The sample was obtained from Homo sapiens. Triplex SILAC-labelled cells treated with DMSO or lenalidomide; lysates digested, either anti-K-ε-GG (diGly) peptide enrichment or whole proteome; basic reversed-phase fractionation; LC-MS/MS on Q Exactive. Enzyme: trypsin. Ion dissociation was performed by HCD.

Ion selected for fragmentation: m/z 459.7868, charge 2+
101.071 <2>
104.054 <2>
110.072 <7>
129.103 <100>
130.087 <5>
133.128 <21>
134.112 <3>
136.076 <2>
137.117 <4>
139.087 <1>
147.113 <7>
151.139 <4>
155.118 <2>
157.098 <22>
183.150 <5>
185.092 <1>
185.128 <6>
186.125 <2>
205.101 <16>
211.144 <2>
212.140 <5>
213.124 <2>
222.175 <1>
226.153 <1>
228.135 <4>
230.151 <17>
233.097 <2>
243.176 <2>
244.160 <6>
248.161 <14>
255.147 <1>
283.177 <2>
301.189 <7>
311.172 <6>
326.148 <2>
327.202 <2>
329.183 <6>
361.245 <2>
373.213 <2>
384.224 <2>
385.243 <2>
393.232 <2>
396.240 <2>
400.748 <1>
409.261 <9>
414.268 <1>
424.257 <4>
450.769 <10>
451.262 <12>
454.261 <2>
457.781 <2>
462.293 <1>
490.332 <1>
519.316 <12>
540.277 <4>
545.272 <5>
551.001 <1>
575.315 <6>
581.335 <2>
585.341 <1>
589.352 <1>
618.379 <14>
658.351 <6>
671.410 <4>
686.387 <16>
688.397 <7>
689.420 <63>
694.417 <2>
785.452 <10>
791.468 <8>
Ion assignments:
147.113  y1 +K
248.161  y2 +T
361.245  y3 +I
462.293  y4 +T
519.316  y5 +G
618.379  y6 +V
689.420  y7 +A
409.261  y8++ +K
230.151  b2 +TK
301.189  b3 +A
671.410  b7
129.103  y1-H2O
130.087  y1-NH3
400.748  y8-NH3++
212.140  b2-H2O
213.124  b2-NH3
283.177  b3-H2O
327.202  b7-H2O++
228.135  AVG internal
329.183  AVGT internal
What it could be:
#1 TKAVGTITK | confident, 99%
Mods: none | Precursor mass error: +4.9 ppm | Bonds covered: 8 of 8 | Stretches of unproven order: none